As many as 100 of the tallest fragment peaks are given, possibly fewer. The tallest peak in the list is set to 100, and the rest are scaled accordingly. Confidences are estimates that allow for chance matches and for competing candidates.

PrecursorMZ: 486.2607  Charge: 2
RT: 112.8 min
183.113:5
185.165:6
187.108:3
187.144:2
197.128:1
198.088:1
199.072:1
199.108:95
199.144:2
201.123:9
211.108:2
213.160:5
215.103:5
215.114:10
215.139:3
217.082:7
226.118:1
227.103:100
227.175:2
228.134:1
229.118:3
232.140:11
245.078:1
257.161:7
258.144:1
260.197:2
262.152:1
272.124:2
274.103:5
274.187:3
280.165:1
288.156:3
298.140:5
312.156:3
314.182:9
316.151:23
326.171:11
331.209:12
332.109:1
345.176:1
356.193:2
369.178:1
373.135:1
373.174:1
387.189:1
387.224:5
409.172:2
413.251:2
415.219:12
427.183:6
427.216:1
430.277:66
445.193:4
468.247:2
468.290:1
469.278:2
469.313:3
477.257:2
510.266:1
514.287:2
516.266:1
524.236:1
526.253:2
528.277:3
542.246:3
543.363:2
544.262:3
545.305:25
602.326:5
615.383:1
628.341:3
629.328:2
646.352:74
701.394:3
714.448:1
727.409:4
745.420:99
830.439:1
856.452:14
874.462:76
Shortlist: {"PEVTDVVGR": "secure"}
Elemental formula: C41H70N12O15; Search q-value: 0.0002; Source protein: Sulfite reductase, dissimilatory-type, beta subunit (dsrB-1, Q8KE39); Residues: 293-301; Specificity: one end was not made by the enzyme; Stretches of unproven order: G8-R9
Ions assigned: internal VT-H2O (183.113), internal DV-CO (187.108), internal TD-H2O (199.072), a2 (199.108), internal VV (199.144), internal VT (201.123), internal EV-H2O (211.108), internal DV (215.103), y2-NH3 (215.114), internal TD (217.082), b2 (227.103), internal EV (229.118), y2 (232.140), internal VTD-H2O (298.140), y3-NH3 (314.182), internal VTD (316.151), b3 (326.171), y3 (331.209), y4-NH3 (413.251), internal VTDV (415.219), b4 (427.216), y4 (430.277), internal EVTD (445.193), parent-H2O++ (477.257), b5-H2O (524.236), y5-NH3 (528.277), b5 (542.246), y5 (545.305), y6-H2O (628.341), y6-NH3 (629.328), y6 (646.352), y7-H2O (727.409), y7 (745.420), y8-H2O (856.452), y8 (874.462)

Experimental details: The sample is from Chlorobaculum tepidum TLS. Experimental condition: material: whole cell lysate; time: 20 hours post incubation. Digested with trypsin. Tandem mass spectra were obtained by HCD.